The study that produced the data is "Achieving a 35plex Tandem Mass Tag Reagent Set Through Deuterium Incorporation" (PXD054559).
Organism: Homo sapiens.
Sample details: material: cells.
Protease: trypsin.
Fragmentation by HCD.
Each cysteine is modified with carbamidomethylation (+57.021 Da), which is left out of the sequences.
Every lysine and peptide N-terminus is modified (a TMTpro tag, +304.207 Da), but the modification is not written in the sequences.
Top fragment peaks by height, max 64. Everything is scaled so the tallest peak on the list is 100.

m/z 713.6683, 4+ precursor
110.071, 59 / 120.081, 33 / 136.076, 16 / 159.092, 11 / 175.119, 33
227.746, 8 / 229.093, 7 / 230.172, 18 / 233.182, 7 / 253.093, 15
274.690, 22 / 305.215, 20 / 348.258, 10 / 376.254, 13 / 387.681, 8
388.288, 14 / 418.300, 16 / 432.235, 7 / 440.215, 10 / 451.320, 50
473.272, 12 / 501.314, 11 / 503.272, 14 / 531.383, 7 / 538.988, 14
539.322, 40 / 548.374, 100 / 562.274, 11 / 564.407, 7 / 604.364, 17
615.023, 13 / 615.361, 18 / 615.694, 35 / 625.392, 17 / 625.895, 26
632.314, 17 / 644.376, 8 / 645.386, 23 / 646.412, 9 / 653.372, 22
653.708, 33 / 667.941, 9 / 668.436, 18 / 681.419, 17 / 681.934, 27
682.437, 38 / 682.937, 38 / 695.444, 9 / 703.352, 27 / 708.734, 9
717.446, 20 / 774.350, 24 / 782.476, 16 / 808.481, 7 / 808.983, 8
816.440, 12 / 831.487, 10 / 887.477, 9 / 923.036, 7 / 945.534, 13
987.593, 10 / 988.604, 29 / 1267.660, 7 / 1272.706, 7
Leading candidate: IIDKNGIHDLDNISFPK (prob. 99%)
Modifications: only the fixed ones | Molecular formula: C111[13C]21H214N26[15N]6O36 | Calculated monoisotopic mass: 2850.6425 Da | Error: +0.6 ppm | Backbone bonds with an ion: 12 of 16 | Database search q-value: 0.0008 | From protein: Proteasome subunit beta type-2 (PSMB2, P49721) | Order not shown by the fragments: N5-G6, H8-D9, L10-D11, N12-I13
What each peak is: 451.32 -> y1+ | 548.37 -> y2+ | 274.69 -> y2++ | 695.44 -> y3+ | 782.48 -> y4+ | 887.48 -> y13++ | 418.30 -> b1+ | 531.38 -> b2+ | 646.41 -> b3+ | 625.39 -> b6++ | 681.93 -> b7++ | 538.99 -> b9+++ | 615.02 -> b11+++ | 110.07 -> immonium H | 120.08 -> immonium F | 305.22 -> whole tag | 615.36 -> b11+++ M+1 | 615.69 -> b11+++ M+2 | 625.90 -> b6++ M+1 | 682.44 -> b7++ M+1 | 682.94 -> b7++ M+2